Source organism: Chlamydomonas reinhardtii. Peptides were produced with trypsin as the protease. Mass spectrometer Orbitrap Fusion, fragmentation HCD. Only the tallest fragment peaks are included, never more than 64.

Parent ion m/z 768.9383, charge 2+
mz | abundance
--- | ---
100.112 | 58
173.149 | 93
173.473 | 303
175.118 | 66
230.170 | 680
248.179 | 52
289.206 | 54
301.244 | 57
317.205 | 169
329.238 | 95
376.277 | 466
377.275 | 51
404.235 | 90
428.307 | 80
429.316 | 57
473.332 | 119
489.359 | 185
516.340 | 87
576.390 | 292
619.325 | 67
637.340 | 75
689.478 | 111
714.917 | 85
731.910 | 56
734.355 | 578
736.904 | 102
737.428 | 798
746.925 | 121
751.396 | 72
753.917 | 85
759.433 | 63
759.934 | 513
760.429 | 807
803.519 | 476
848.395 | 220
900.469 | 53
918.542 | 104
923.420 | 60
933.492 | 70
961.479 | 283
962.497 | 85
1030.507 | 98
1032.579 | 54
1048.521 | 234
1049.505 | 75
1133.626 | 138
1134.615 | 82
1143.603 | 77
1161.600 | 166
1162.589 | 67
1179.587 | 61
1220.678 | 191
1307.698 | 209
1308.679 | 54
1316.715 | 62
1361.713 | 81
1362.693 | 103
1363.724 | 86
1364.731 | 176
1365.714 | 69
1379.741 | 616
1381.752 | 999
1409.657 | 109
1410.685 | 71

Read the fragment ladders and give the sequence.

At charge 2+, a precursor m/z of 768.9383 gives a neutral mass of 1535.862 Da.

In the y series, reading runs from the C-terminus and begins at water plus a proton (19.018):
y1 376.277: +357.259 = K(+229.16)
y2 489.359: +113.082 = L/I
y3 576.390: +87.031 = S
y4 689.478: +113.088 = L/I
y5 803.519: +114.041 = N
y6 918.542: +115.023 = D
y7 1032.579: +114.037 = N
y8 1133.626: +101.047 = T
Difference between MH+ and the last y ion: 403.24 = perhaps S + S, after taking off the terminal +229.16

b series, read from the N-terminus, beginning at a proton (1.007):
b1 317.205: +316.198 = S with the terminal +229.16
b2 404.235: +87.030 = S
b4 619.325: +215.090 = maybe N + T, or Q + S; order not shown
b5 734.355: +115.030 = D
b6 848.395: +114.040 = N
b7 961.479: +113.084 = L/I
b8 1048.521: +87.042 = S
b9 1161.600: +113.079 = L/I
Difference between MH+ less water and the last b ion: 357.26 = K(+229.16)

Match = [TMT6plex]-SSTNDNLSIK[TMT6plex], mass (calc.) = 1535.856 Da. Caveat: nothing in these steps tells L from I.

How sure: 0.99
Ions assigned: {"cleaved tag": 230.170, "a1": 289.206, "b1": 317.205, "y1": 376.277, "b2": 404.235, "y2": 489.359, "y3": 576.390, "b4": 619.325, "y4": 689.478, "b5": 734.355, "precursor-18^2": 759.934, "precursor-17^2": 760.429, "y5": 803.519, "b6": 848.395, "y6": 918.542, "b7": 961.479, "b8-18": 1030.507, "y7": 1032.579, "b8": 1048.521, "y8": 1133.626, "b9-18": 1143.603, "b9": 1161.600, "y9": 1220.678}